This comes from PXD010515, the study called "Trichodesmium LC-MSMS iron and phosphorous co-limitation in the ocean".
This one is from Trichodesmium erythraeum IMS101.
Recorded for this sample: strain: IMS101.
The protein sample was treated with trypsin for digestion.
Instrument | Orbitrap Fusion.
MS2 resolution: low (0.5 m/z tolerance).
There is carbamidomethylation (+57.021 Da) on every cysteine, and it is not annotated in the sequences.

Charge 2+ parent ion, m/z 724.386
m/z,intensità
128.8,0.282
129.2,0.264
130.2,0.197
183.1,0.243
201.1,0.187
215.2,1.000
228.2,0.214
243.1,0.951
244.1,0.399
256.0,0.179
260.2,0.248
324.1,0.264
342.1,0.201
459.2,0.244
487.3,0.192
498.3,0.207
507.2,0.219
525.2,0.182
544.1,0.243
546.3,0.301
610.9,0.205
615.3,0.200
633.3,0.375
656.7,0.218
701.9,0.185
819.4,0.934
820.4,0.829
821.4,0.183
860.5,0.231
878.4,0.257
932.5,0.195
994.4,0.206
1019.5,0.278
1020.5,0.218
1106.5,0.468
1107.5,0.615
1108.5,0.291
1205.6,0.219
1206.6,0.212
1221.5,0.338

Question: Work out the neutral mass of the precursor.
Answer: The calculation (m/z − 1.00728) × 2 returns 1446.757 Da.

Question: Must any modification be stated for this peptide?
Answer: No, there is none to report.

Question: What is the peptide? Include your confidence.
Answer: ELVSSLGESSAQIK
Confidence in the match: 99%

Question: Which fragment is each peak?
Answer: 215.2 a2, 243.1 b2, 260.2 y2, 324.1 b3-H2O, 342.1 b3, 459.2 y4, 498.3 b5-H2O, 546.3 y5, 615.3 y6-H2O, 633.3 y6, 819.4 y8, 932.5 y9, 1019.5 y10, 1020.5 y10 iso1, 1106.5 y11, 1205.6 y12